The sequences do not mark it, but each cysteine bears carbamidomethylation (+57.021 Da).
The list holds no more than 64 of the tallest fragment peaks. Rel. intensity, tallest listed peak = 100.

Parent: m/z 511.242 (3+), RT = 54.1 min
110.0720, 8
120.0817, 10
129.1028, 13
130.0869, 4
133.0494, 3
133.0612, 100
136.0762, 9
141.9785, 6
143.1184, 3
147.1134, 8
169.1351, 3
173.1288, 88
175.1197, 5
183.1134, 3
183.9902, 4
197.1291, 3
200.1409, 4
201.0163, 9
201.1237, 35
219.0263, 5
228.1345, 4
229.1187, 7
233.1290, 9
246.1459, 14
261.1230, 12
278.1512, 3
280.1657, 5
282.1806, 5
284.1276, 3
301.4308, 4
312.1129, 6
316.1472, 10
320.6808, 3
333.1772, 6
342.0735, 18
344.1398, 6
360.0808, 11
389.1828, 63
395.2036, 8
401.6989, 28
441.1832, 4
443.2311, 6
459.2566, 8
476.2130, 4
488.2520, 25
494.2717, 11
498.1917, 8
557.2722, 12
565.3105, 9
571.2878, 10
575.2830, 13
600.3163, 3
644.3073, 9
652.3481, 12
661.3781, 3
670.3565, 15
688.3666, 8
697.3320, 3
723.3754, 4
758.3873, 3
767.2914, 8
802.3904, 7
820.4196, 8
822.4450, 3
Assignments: 175.1197 [y1] | 395.2036 [y3] | 494.2717 [y4] | 565.3105 [y5] | 652.3481 [y6] | 312.1129 [b2] | 498.1917 [b3] | 767.2914 [b6] | 110.0720 [immonium H] | 136.0762 [immonium Y]
Putative IDs:
- [Carbamyl]-HMWPGDLSAVYGR (prob. 0.35)

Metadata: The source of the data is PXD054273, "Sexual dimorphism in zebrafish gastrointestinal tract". organism=Danio rerio. Sample conditions: material: gastrointestinal tract. Protease used: trypsin. Acquired on Q Exactive HF with HCD.